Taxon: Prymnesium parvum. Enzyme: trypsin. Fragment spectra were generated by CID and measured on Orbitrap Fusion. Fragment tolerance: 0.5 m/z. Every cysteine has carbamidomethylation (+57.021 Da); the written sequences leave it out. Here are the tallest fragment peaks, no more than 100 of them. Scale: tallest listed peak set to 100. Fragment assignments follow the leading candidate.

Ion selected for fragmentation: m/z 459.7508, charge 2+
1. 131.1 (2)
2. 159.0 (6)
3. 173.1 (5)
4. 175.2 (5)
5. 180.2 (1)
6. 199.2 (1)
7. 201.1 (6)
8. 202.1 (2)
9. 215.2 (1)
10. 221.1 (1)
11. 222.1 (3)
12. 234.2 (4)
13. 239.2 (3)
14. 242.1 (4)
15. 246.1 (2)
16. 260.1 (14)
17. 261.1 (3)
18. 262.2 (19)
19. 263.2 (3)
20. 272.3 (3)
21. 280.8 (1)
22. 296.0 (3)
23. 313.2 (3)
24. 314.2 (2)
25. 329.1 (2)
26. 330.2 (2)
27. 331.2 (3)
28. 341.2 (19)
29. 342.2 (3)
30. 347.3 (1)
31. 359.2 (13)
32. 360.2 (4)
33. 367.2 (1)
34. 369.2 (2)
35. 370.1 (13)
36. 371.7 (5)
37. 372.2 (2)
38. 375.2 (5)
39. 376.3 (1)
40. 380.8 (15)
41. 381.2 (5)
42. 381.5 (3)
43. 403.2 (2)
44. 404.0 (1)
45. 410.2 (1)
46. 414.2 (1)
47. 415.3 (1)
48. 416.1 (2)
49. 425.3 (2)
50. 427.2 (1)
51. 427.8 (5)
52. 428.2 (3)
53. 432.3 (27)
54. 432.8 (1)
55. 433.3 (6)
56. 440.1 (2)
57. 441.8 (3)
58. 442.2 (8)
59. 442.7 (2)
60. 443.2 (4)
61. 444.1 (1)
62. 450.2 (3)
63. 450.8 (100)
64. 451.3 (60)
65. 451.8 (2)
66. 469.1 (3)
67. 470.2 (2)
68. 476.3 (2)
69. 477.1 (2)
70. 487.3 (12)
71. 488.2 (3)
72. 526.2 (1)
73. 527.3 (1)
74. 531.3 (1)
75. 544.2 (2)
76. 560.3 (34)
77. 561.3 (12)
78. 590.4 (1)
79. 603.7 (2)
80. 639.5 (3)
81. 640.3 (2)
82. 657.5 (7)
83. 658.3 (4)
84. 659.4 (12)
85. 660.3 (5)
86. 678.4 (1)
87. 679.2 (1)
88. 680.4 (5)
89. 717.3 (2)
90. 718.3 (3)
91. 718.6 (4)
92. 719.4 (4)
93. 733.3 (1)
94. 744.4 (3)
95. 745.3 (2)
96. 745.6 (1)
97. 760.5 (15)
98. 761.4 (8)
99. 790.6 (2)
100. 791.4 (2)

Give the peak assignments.
175.2 = y1 | 262.2 = y2 | 375.2 = y3 | 432.3 = y4 | 560.3 = y5 | 659.4 = y6 | 760.5 = y7 | 380.8 = y7++ | 159.0 = b2 | 260.1 = b3 | 359.2 = b4 | 487.3 = b5 | 657.5 = b7 | 744.4 = b8 | 242.1 = b3-H2O | 341.2 = b4-H2O | 639.5 = b7-H2O | 131.1 = a2 | 331.2 = a4 | 450.8 = parent-H2O++ | 360.2 = b4 isotope | 376.3 = y3 isotope | 488.2 = b5 isotope | 561.3 = y5 isotope | 658.3 = b7 isotope | 660.3 = y6 isotope | 745.3 = b8 isotope | 761.4 = y7 isotope

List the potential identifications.
SATVQGLSR (almost certain, 99%)

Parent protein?
FAD-binding domain-containing protein (AB1Y20_002282, A0AB34J9Z0), residues 495 to 503.

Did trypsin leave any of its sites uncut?
None were missed.

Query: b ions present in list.
b2, b3, b4, b5, b7 and b8.